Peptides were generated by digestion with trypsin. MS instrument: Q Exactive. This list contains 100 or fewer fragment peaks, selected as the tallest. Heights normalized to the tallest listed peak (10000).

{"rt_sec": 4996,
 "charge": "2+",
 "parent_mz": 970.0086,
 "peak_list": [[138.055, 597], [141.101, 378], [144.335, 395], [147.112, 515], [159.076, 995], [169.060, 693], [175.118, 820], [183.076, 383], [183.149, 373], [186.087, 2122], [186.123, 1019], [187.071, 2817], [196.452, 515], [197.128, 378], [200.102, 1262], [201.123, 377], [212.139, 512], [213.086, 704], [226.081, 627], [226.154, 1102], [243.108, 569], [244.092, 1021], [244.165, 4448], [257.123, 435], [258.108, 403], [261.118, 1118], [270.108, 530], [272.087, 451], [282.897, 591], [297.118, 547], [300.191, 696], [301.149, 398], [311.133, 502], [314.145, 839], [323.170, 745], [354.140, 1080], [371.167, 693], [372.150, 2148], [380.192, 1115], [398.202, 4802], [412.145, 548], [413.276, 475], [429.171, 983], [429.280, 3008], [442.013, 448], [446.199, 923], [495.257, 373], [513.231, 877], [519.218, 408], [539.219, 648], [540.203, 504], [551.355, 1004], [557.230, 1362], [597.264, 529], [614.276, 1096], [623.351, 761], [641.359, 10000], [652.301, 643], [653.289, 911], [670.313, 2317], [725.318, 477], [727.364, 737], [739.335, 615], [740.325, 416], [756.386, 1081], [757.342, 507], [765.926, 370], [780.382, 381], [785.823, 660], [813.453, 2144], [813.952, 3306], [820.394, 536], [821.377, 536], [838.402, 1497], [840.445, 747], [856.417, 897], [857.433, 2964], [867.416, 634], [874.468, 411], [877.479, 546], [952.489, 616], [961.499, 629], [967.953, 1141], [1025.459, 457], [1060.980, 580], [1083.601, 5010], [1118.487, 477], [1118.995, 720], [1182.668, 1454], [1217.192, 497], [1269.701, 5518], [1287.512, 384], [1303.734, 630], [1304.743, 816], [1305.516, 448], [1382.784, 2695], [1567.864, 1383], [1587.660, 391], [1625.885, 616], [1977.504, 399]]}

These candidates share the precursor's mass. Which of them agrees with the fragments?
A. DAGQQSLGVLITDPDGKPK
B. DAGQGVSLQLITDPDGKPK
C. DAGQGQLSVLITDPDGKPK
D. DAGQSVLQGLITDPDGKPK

Answer: C (DAGQGQLSVLITDPDGKPK).

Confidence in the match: confident, 99%
Fragment annotation: 641.359 (y6), 1269.701 (y12), 1083.601 (y10), 398.202 (int. PDGK), 244.165 (y2), 429.280 (y4), 857.433 (y8), 187.071 (b2), 1382.784 (y13), 670.313 (b7), 372.150 (b4), 186.087 (int. GQ), 838.402 (b9-H2O), 1182.668 (y11), 1567.864 (y15), 557.230 (b6), 226.154 (y2-H2O), 756.386 (y7), 354.140 (b4-H2O), 244.092 (b3), 186.123 (int. GK), 159.076 (a2), 429.171 (b5), 653.289 (b7-NH3), 856.417 (b9), 314.145 (int. QGQ), 623.351 (y6-H2O), 213.086 (int. DP), 300.191 (int. LSV), 169.060 (b2-H2O), 371.167 (int. GQGQ), 539.219 (b6-H2O), 652.301 (b7-H2O), 961.499 (p-NH3^2), 226.081 (b3-H2O), 739.335 (b8-H2O), 243.108 (int. GQG), 412.145 (b5-NH3), 270.108 (int. PDG), 147.112 (y1), 757.342 (b8), 540.203 (b6-NH3), 413.276 (int. LSVL), 257.123 (int. AGQ), 740.325 (b8-NH3), 301.149 (int. DGK), 201.123 (int. LS), 495.257 (int. PDGKP)